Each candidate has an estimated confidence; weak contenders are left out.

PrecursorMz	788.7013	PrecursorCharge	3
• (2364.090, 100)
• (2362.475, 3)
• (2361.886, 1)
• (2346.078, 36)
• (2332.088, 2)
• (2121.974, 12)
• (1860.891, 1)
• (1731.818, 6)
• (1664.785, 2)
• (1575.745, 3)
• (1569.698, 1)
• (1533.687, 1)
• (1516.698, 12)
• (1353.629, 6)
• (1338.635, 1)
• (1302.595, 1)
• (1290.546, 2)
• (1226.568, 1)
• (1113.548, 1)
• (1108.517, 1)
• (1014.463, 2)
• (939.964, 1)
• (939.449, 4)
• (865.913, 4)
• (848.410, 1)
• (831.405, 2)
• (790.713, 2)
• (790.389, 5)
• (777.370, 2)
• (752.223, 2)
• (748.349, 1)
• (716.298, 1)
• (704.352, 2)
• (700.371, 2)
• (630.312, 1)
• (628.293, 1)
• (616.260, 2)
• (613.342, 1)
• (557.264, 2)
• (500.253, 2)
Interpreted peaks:
y_4 500.25
y_5 613.34
y_6 700.37
y_7 831.41
y_11 1353.63
y_12 1516.70
y_13^2+ 865.91
y_14^2+ 939.45
y_16 2121.97
b_6 848.41
b_11 1533.69
y_14-NH3 1860.89
b_5-H2O 616.26
p 2364.09
Best hit: ELDEFK[+86.0368]YQHEQMSISHTR (confidence 0.90)
Precursor error: -1.3 ppm
Matched intensity: 63%
Backbone bonds with an ion: 9 of 17
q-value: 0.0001
Neutral mass: 2363.082 Da

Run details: The sample comes from Mus musculus. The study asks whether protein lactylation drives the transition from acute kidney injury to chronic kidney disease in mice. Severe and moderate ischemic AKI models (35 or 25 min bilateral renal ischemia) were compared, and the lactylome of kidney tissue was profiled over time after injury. Conditions of this sample: material: kidney. The peptides come from proteins digested with trypsin. The mass spectrometer used for acquisition was timsTOF Pro. Processing: isotope clusters collapsed and converted to charge 1; other peaks left as measured.